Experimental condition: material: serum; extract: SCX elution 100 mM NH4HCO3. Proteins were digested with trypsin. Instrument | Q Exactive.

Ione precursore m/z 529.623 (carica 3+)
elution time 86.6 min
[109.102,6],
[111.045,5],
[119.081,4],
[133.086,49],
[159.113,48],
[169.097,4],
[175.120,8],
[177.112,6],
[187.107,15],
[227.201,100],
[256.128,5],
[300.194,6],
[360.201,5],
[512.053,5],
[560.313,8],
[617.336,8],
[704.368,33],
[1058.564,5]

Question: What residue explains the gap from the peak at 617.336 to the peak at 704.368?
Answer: That is a gap of 87.032, so it matches serine (S) (residue mass 87.032).

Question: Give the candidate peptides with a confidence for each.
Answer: SVLTQPASVSGSLGQR (prob. 99%)

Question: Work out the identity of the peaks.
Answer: 159.113 a2; 704.368 y7; 187.107 b2; 175.120 y1; 560.313 y5; 617.336 y6; 300.194 b3; 1058.564 y11; 360.201 y3; 256.128 internal PAS; 169.097 b2-H2O

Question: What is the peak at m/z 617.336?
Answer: m/z 617.336 represents y6, namely the last 6 residues (GSLGQR), charge 1+.

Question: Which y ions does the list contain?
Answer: y1, y3, y5, y6, y7 and y11.

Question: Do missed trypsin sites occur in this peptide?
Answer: No site was missed.